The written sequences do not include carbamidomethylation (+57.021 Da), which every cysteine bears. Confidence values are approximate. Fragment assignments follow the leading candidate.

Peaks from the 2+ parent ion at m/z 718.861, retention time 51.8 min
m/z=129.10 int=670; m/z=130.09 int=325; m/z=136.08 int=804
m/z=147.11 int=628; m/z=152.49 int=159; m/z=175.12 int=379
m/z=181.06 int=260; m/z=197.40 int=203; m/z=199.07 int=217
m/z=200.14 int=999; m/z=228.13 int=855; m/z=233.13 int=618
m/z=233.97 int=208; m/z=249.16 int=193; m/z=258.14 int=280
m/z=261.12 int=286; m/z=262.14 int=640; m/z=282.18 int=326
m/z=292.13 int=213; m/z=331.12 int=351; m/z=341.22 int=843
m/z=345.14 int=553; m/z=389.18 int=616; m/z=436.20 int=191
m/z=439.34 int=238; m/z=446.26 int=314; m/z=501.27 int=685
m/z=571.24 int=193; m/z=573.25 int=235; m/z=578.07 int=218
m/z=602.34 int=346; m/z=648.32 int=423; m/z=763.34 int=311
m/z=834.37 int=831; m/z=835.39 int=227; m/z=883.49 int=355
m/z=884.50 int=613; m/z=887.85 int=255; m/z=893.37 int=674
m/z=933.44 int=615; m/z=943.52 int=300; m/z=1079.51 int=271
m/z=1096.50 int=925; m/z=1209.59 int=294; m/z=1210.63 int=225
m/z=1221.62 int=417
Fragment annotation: 129.10 is y1-H2O+ | 130.09 is y1-NH3+ | 136.08 is imm Y | 147.11 is y1+ | 200.14 is a2+ | 228.13 is b2+ | 341.22 is b3+ | 648.32 is y5+ | 763.34 is y6+ | 834.37 is y7+ | 933.44 is y8+ | 1096.50 is y9+ | 1209.59 is y10+
Matches: {"NLLYVADSYNHK": "99%"}
PTMs: none
Elemental formula: C65H97N17O20
Monoisotopic mass: 1435.7096 Da
Matched intensity: 43%
Cleavages seen: 7 of 11
Protein's organism: Homo sapiens
Neutral mass: 1435.707 Da
Residues the ladder does not order: N1-L2, S8-H11

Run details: Organism of origin: Homo sapiens. The sample: material: retinal pigment epithelium, organelle-enriched fraction; clinical group: no AMD (Minnesota Grading System stage 1). The enzyme used for digestion was trypsin. Source instrument: Orbitrap Fusion Lumos.